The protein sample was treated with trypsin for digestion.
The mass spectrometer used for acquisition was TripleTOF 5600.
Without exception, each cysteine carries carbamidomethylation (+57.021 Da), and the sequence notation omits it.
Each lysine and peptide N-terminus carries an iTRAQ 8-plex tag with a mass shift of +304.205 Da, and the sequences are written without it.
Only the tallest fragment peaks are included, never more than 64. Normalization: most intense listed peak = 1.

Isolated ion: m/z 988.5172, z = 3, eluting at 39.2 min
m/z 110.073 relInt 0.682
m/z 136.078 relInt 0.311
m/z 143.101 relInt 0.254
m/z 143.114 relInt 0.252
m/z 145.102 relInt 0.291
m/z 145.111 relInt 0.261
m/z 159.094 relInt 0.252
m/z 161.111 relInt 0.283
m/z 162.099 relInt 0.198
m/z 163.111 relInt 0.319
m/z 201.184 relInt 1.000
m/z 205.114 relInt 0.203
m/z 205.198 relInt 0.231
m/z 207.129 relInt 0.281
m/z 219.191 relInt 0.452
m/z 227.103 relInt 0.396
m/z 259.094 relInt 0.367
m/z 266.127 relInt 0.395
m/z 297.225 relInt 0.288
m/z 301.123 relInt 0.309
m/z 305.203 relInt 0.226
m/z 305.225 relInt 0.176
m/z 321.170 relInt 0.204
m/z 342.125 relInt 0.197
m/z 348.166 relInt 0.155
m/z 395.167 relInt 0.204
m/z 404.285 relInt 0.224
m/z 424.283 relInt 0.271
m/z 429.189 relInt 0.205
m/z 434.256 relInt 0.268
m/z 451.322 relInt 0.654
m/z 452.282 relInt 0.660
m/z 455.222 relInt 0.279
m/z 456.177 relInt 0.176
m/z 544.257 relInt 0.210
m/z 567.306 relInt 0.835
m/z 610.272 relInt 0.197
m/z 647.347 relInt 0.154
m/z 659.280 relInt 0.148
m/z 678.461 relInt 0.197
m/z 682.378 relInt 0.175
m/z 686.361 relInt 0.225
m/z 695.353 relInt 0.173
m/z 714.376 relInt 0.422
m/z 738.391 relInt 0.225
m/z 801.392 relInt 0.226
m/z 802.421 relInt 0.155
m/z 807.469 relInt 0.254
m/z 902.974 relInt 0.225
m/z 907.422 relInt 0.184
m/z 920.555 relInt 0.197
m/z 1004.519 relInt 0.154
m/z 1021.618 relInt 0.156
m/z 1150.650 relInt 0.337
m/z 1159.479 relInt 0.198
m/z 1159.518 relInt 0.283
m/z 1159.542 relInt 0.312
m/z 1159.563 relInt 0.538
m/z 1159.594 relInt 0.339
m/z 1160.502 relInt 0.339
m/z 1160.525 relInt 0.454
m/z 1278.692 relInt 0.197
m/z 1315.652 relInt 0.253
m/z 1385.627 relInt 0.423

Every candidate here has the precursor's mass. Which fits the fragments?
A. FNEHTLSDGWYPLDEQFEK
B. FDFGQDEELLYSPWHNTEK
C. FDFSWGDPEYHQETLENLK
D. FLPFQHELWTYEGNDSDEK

C; FDFSWGDPEYHQETLENLK. Count the b and y ions that match: 4 for A, 5 for B, 11 for C and 3 for D.

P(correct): 99%
Fragment annotation:
immonium H 110.073
immonium Y 136.078
immonium W 159.094
internal HQE 395.167
a1 424.283
internal YHQ 429.189
y1 451.322
b1 452.282
b2 567.306
b3 714.376
y12²⁺ 902.974
b12²⁺ 907.422
y5 920.555
y6 1021.618
y7 1150.650
b7 1159.542
b9 1385.627